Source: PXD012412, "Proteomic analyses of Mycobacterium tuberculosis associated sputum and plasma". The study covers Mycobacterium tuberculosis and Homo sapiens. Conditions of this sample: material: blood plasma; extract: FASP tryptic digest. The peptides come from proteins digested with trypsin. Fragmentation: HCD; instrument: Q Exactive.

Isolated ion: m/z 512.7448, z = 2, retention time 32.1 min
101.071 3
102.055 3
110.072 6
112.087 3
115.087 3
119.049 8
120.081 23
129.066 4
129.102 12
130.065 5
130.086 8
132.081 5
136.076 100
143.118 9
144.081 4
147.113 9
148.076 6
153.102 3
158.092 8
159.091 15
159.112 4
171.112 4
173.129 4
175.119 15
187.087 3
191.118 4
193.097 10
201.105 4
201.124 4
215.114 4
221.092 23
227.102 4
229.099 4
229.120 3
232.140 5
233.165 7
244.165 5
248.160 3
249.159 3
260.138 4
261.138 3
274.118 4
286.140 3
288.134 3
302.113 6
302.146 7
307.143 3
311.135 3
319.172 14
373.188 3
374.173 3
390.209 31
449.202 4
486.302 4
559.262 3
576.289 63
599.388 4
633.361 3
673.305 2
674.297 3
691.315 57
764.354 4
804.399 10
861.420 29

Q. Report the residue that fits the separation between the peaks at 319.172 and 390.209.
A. The separation is 71.037, consistent with alanine (A) at residue mass 71.037.

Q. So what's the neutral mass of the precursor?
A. Multiplying (m/z − 1.00728) by 2 gives a neutral mass of 1023.475 Da.

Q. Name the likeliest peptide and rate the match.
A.
* YGIDWASGR: 99%

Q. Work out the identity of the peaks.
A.
- y1 +R, 175.119
- y2 +G, 232.140
- y3 +S, 319.172
- y4 +A, 390.209
- y5 +W, 576.289
- y6 +D, 691.315
- y7 +I, 804.399
- y8 +G, 861.420
- b2 +YG, 221.092
- b4 +ID, 449.202
- y1-NH3, 158.092
- y2-NH3, 215.114
- y3-NH3, 302.146
- y5-NH3, 559.262
- y6-H2O, 673.305
- a2, 193.097
- int(GI-CO), 143.118
- int(GI), 171.112
- int(ID-CO), 201.124
- int(ID), 229.120
- int(DW-CO), 274.118
- int(GID), 286.140
- int(DW), 302.113
- R-NH3 immonium, 112.087
- Y immonium, 136.076
- W immonium, 159.091

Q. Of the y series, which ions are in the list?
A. y1, y2, y3, y4, y5, y6, y7 and y8.

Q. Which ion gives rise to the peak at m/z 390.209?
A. m/z 390.209, ion y4, the last 4 residues (ASGR), charge 1+.